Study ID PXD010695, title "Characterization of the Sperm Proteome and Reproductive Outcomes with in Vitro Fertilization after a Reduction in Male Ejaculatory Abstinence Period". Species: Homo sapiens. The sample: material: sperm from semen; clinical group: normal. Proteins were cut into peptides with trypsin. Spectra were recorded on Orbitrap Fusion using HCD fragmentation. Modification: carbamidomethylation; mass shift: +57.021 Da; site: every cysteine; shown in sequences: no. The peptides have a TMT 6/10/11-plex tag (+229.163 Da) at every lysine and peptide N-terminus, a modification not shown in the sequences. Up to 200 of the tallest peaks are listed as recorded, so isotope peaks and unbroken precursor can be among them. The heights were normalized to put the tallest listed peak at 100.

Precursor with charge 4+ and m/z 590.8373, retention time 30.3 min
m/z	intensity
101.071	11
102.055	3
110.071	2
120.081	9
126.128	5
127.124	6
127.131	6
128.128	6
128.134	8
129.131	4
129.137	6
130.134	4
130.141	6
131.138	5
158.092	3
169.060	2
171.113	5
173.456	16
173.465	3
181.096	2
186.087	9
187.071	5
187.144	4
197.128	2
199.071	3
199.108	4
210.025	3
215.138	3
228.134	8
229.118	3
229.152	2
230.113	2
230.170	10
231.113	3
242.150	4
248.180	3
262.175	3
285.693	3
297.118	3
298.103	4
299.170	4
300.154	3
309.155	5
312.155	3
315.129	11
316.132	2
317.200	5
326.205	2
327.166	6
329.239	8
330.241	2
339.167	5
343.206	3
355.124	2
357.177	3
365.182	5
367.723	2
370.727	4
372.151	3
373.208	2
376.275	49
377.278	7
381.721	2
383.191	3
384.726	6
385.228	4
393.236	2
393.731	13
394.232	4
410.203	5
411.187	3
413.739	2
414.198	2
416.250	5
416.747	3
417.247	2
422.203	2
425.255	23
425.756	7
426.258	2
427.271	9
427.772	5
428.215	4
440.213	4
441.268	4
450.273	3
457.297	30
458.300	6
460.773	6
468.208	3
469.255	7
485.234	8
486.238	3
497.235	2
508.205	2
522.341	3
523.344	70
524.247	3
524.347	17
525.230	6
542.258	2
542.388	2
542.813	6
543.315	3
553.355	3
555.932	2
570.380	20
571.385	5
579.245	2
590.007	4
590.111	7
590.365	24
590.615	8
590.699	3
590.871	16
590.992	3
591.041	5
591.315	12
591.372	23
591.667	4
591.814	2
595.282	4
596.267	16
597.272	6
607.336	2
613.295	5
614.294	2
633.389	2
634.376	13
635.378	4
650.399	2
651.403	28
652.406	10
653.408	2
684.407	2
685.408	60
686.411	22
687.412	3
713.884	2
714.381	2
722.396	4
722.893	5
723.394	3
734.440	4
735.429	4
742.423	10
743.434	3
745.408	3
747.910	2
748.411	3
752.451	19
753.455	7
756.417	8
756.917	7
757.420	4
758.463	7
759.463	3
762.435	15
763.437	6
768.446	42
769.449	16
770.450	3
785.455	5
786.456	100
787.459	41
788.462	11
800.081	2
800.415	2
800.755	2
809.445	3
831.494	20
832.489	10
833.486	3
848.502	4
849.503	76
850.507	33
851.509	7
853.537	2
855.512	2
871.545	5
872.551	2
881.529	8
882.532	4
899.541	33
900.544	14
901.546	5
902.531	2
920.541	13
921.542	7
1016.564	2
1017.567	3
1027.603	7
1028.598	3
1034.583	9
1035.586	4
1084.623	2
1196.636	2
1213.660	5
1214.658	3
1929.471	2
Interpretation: VQLDTIQGELNAPTQFK (confidence 99%)
Modifications: only the fixed ones
Elemental formula: C100[13C]8H176N24[15N]2O32
Monoisotopic mass: 2359.3153 Da
Bonds covered: 16 of 16
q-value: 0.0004
Protein: Nucleoporin p54 (NUP54, Q7Z3B4)
Protein's organism: Homo sapiens
Neutral mass: 2359.320 Da
Order not fixed by the main ion series: none
Fragment matches: 101.071 imm(Q), 102.055 imm(E), 120.081 imm(F), 126.128 tag reporter, 127.124 tag reporter, 127.131 tag reporter, 128.128 tag reporter, 128.134 tag reporter, 129.131 tag reporter, 129.137 tag reporter, 130.134 tag reporter, 130.141 tag reporter, 131.138 tag reporter, 158.092 QG-CO internal, 169.060 GE-H2O internal, 171.113 PT-CO internal, 181.096 PT-H2O internal, 186.087 QG internal, 187.071 GE internal, 187.144 TI-CO internal, 197.128 TI-H2O internal, 199.108 PT internal, 215.138 TI internal, 228.134 LN internal, 229.118 LD internal, 230.113 TQ internal, 230.170 tag ion, 242.150 QL internal, 262.175 y2++, 297.118 QGE-H2O internal, 299.170 IQG internal, 300.154 GEL internal, 309.155 PTQ-H2O internal, 315.129 QGE internal, 316.132 QGE internal iso1, 326.205 y3++, 327.166 PTQ internal, 329.239 b1, 330.241 b1 iso1, 357.177 QLD internal, 367.723 y4-H2O++, 376.275 y1, 377.278 y1 iso1, 414.198 GELN internal, 416.250 y5-H2O++, 425.255 y5++, 425.756 y5++ iso1, 426.258 y5++ iso2, 428.215 IQGE internal, 457.297 b2, 458.300 b2 iso1, 460.773 y6++, 523.344 y2, 524.347 y2 iso1, 542.388 a3, 553.355 b3-NH3, 570.380 b3, 571.385 b3 iso1, 633.389 y3-H2O, 634.376 y3-NH3, 635.378 y3-NH3 iso1, 651.403 y3, 652.406 y3 iso1, 653.408 y3 iso2, 685.408 b4, 686.411 b4 iso1, 687.412 b4 iso2, 722.396 y11-H2O++, 722.893 y11-H2O++ iso1, 723.394 y11-H2O++ iso2, 734.440 y4-H2O, 735.429 y4-NH3, 752.451 y4, 753.455 y4 iso1, 758.463 a5, 759.463 a5 iso1, 768.446 b5-H2O, 769.449 b5-H2O iso1, 770.450 b5-H2O iso2, 786.456 b5, 787.459 b5 iso1, 788.462 b5 iso2, 831.494 y5-H2O, 849.503 y5, 850.507 y5 iso1, 851.509 y5 iso2, 871.545 a6, 872.551 a6 iso1, 881.529 b6-H2O, 882.532 b6-H2O iso1, 899.541 b6, 900.544 b6 iso1, 901.546 b6 iso2, 902.531 y6-H2O, 920.541 y6, 921.542 y6 iso1, 1027.603 b7, 1028.598 b7 iso1, 1034.583 y7, 1035.586 y7 iso1, 1084.623 b8, 1196.636 b9-NH3, 1213.660 b9, 1214.658 b9 iso1